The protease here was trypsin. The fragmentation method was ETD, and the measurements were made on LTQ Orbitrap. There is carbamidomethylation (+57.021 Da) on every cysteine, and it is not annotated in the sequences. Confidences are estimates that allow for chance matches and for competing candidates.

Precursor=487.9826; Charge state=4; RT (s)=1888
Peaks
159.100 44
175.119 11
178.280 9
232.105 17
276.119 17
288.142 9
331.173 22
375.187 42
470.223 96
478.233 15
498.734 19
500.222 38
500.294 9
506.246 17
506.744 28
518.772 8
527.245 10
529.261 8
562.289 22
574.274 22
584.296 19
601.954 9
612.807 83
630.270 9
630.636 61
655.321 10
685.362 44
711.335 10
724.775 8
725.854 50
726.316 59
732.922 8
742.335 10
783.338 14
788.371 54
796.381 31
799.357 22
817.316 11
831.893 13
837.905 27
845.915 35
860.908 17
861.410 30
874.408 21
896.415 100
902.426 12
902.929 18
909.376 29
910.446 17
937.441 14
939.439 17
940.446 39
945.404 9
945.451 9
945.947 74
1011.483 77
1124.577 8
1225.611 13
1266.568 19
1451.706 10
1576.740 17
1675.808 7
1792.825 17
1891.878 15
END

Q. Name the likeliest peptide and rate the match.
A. EEVGPRDPGGRGEPDPER
Certainty: 99%
Close rivals: none found

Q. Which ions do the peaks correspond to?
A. {"y1": 175.119, "y6": 742.335, "y7": 799.357, "z1": 159.100, "z2": 288.142, "z4": 500.222, "z6": 726.316, "z7": 783.338, "z8": 939.439, "z8^2": 470.223, "z9^2": 498.734, "z10^2": 527.245, "z13^2": 711.335, "z15^2": 788.371, "z16^2": 837.905, "z17^2": 902.426, "z17^3": 601.954, "c2": 276.119, "c3": 375.187, "c5": 529.261, "c6": 685.362, "c10": 1011.483, "c10^2": 506.246, "c11^2": 584.296, "c12^2": 612.807, "c14^2": 725.854, "c16^2": 831.893, "c17^2": 896.415, "z8+1": 940.446, "z12+1": 1266.568, "z15+1": 1576.740, "z16+1": 1675.808, "z17^2 isotope": 902.929}

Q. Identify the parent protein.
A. SRC kinase signaling inhibitor 1 (Srcin1, Q9QWI6), residues 28 to 45.

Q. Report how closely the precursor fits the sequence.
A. A theoretical m/z of 487.9831 puts the error at -1.1 ppm.

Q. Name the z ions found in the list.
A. z1, z2, z4, z6, z7, z8, z9, z10, z13, z15, z16 and z17.

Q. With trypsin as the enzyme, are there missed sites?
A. 2 altogether: after R6 and R11.